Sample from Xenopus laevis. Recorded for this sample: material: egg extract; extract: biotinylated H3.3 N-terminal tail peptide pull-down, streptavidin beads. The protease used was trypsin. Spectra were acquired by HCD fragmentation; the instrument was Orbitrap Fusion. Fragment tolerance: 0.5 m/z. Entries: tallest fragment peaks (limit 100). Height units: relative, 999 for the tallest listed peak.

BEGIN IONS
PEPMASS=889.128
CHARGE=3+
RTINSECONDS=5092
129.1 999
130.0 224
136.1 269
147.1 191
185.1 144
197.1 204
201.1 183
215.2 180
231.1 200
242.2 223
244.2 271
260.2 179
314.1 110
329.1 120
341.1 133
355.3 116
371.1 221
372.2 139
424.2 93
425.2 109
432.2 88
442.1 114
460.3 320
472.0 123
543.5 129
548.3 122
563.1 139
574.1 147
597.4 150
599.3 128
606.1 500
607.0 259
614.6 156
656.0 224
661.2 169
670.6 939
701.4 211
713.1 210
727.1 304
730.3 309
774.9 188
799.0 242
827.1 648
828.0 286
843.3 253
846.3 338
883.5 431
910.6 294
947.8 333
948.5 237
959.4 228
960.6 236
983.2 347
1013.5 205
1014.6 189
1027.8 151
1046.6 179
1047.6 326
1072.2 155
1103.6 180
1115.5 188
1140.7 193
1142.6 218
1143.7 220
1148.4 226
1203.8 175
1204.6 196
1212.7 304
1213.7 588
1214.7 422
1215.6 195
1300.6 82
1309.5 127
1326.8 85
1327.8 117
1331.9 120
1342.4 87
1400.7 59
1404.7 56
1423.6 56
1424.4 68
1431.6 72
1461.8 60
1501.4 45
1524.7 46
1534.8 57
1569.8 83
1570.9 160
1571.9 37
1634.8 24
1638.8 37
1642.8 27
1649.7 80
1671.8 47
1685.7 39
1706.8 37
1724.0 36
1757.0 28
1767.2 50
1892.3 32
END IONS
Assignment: KLEGDSTDLHDQIAELQAQIAELK, 0.99
Mods: none
Monoisotopic mass: 2664.3606 Da
Cleavages seen: 15 of 23
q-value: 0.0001
Neutral mass: 2664.362 Da
Labelled peaks: y1-H2O 129.1, b12 2+ 670.6, b15 2+ 827.1, y11 1213.7, b11 2+ 606.1, y11 isotope 1214.7, b18 2+ 983.2, b8 846.3, b17 2+ 947.8, y4 460.3, b13 2+ 727.1, y22 2+ 1212.7, y16 2+ 910.6, b9 959.4, y21 2+ 1148.4, b2 242.2, b3 371.1, y10 1142.6, y6 701.4, y9 1013.5, y1 147.1, b20 2+ 1103.6, y2 260.2, b22 2+ or y22-H2O 2+ 1203.8, y12 1326.8, y14 1569.8, y15 1706.8, b15-H2O 1634.8